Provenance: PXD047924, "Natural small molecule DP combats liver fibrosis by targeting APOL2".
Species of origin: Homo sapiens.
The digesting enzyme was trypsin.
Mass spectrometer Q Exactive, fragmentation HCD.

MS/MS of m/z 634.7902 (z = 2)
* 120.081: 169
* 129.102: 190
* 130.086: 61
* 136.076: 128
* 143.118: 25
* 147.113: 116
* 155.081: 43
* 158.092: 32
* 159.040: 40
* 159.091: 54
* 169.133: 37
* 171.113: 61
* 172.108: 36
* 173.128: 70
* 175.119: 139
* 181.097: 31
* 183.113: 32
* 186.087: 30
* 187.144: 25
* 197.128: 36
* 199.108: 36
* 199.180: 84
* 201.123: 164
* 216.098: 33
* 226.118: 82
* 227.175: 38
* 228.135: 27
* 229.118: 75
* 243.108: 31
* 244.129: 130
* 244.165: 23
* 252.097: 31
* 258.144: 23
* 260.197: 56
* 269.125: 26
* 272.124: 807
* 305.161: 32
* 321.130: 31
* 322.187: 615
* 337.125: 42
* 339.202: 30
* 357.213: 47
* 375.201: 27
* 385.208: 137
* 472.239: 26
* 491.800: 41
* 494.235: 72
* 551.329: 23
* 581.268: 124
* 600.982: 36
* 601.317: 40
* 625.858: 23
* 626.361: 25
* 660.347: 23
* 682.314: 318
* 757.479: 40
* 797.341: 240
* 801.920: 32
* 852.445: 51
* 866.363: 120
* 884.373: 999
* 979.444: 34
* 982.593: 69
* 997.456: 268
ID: (carb)-DIISDTSGDFR
How sure: good, 85%
Calculated mass: 1267.5681 Da
Mass error: -1.7 ppm
Intensity explained: 72%
Backbone bonds with an ion: 9 of 10
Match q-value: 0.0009
Precursor neutral mass: 1267.566 Da
Residues whose order the peaks leave open: G8-D9
What each peak is: {"120.081": "F immonium", "158.092": "y(1)-NH3", "159.040": "b(1)", "173.128": "int IS-CO", "175.119": "y(1)", "183.113": "int IS-H2O", "199.180": "int II-CO", "201.123": "int IS", "227.175": "int II", "244.129": "a(2)", "272.124": "b(2)", "305.161": "y(2)-NH3", "322.187": "y(2)", "357.213": "a(3)", "385.208": "b(3)", "472.239": "b(4)", "494.235": "y(4)", "581.268": "y(5)", "682.314": "y(6)", "797.341": "y(7)", "866.363": "y(8)-H2O", "884.373": "y(8)", "979.444": "y(9)-H2O", "997.456": "y(9)"}